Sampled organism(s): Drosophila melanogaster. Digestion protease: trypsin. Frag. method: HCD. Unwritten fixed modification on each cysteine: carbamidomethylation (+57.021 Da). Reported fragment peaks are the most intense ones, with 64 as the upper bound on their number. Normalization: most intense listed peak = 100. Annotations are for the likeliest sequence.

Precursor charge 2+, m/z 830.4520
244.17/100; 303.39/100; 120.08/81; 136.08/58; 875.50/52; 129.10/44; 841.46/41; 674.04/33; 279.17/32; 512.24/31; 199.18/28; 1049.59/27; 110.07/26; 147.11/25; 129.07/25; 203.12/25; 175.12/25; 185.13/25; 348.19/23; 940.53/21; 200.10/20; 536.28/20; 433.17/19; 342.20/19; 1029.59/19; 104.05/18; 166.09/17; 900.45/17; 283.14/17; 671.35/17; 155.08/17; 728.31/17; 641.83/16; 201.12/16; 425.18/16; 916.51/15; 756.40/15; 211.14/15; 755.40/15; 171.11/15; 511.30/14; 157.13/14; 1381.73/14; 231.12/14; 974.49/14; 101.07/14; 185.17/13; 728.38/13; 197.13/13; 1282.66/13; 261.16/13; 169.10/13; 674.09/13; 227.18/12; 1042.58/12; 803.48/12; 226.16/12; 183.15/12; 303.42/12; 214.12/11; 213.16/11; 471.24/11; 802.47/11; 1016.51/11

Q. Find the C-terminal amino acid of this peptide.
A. F (phenylalanine).

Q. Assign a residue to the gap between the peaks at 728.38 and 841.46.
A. For a gap of 113.08, the match is leucine or isoleucine (L/I), with residue mass 113.08.

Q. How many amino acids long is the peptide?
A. Residues: 16.

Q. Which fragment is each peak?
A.
y1 166.09
y2 279.17
b6 671.35
b7 728.38
b8 841.46
b9 940.53
b13 1282.66
b13(2+) 641.83
b14 1381.73
y2-18 261.16
H immonium 110.07
F immonium 120.08
Y immonium 136.08

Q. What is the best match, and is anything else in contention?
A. LYGHTVGIVGNNGVLF
Probability: 99%

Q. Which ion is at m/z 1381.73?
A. The peak at m/z 1381.73 is the ion b14, which here means the first 14 residues (LYGHTVGIVGNNGV), charge 1+.